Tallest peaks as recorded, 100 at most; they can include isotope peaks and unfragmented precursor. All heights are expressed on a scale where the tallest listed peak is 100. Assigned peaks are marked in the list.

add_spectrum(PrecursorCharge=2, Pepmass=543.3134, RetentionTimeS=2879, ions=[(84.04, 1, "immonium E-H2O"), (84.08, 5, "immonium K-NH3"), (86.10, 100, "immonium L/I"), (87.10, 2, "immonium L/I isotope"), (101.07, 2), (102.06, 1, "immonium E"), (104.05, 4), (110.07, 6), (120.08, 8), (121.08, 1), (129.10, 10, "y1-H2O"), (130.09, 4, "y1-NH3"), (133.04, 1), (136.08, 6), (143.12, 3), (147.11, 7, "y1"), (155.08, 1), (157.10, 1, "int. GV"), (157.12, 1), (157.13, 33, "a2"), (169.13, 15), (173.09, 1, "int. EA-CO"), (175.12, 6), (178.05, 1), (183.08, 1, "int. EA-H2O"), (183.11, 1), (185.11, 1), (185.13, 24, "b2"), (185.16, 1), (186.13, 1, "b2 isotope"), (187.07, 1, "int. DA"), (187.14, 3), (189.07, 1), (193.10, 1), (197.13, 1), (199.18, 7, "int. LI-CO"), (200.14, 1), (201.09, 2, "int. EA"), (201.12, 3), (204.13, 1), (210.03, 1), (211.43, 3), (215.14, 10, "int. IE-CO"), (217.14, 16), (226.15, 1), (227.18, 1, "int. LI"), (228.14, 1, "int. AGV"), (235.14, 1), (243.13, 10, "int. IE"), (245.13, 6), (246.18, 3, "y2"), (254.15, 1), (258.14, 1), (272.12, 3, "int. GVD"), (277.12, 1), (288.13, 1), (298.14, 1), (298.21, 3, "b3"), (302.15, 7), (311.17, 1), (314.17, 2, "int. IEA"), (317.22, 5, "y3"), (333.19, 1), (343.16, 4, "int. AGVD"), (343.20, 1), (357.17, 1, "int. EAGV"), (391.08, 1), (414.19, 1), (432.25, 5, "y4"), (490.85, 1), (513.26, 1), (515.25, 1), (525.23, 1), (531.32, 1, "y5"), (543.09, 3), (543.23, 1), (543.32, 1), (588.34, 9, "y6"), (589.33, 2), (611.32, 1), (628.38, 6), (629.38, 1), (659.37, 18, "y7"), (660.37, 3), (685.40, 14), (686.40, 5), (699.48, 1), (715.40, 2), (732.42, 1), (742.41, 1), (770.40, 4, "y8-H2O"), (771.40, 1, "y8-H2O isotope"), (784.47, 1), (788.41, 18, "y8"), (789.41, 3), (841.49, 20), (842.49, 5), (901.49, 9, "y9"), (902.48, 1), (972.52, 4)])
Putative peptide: ALIEAGVDAVK
Confidence in the match: 0.99
PTMs: none; Elemental formula: C48H84N12O16; Theoretical neutral mass: 1084.6128 Da; Precursor error: -0.5 ppm; Matched intensity: 61%; Residues whose order the peaks leave open: A1-L2

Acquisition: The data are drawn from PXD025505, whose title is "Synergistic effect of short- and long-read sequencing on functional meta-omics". The sample: organism: human gut metagenome; material: feces; clinical group: healthy; extract: protein fraction from sequential DNA/RNA/protein extraction, in-gel tryptic digest. Digestion protease: trypsin. These spectra were measured on Q Exactive HF.